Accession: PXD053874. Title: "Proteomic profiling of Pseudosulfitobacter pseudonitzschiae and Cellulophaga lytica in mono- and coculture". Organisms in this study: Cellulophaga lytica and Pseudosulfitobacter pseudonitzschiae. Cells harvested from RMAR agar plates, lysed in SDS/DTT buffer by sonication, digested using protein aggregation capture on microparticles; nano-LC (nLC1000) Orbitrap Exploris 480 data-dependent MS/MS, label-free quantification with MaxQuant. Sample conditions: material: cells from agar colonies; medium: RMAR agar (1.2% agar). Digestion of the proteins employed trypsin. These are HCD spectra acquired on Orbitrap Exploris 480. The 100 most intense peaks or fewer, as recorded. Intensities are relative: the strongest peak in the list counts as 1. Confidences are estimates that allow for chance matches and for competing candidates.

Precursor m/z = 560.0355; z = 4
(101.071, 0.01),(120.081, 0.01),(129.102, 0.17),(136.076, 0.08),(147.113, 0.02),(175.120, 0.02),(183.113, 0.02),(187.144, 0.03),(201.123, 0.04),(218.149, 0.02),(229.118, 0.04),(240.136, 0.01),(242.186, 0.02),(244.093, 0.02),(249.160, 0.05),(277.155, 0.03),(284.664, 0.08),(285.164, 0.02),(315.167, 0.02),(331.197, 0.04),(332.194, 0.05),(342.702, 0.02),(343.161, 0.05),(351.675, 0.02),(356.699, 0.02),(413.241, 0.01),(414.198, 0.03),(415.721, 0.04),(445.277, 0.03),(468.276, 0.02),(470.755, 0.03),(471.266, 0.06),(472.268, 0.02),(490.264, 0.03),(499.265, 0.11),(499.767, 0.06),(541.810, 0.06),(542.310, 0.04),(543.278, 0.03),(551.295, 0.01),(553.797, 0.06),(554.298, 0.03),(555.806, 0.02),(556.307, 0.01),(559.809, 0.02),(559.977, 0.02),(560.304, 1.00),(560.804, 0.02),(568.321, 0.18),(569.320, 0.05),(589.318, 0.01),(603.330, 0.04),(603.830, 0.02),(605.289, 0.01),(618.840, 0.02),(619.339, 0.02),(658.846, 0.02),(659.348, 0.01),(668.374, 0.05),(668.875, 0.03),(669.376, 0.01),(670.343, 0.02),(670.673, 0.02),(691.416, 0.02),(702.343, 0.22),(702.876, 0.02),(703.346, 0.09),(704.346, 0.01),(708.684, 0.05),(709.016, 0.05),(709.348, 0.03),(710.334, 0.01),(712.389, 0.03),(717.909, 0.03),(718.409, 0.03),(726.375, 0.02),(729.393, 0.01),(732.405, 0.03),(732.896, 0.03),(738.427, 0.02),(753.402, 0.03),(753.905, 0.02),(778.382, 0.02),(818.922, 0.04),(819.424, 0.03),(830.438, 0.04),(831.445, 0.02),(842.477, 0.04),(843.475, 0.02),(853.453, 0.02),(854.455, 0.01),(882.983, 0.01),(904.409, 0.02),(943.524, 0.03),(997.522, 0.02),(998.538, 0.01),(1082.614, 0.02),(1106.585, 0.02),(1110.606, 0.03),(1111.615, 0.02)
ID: LDDEKMTAQVYLKPDEVSR (confidence 99%)
Modifications: none | Calculated monoisotopic mass: 2236.1045 Da | Precursor error: +3.7 ppm | Share of listed intensity explained: 29% | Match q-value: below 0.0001 | Taxon: Cellulophaga lytica | Measured neutral mass: 2236.113 Da | Residues whose order the peaks leave open: D3-K5, E16-S18
Peak annotations: 101.07: imm Q | 136.08: imm Y | 175.12: y1+ | 201.12: a2+ | 229.12: b2+ | 343.16: y6-NH3++ | 351.68: y6++ | 415.72: y7++ | 490.26: y4+ | 553.80: y9++ | 554.30: y9++ 13C | 603.33: y10++ | 603.83: y10++ 13C | 605.29: y5+ | 658.85: y11-NH3++ | 659.35: y11-NH3++ 13C | 670.34: y17+++ | 670.67: y17+++ 13C | 702.34: y6+ | 702.88: y12++ | 703.35: y6+ 13C | 704.35: y6+ 13C2 | 708.68: y18+++ | 709.02: y18+++ 13C | 709.35: y18+++ 13C2 | 753.40: y13++ | 753.91: y13++ 13C | 818.92: y14++ | 819.42: y14++ 13C | 830.44: y7+ | 831.45: y7+ 13C | 904.41: b8+ | 943.52: y8+ | 1106.59: y9+
Another precursor seems to contribute: TIGRFHLDGIPPAQR (3+), giving 471.27: y4+ | 568.32: y5+ | 712.39: b6+ | 738.43: y7+ | 853.45: y8+ | 997.52: b9+ | 1110.61: b10+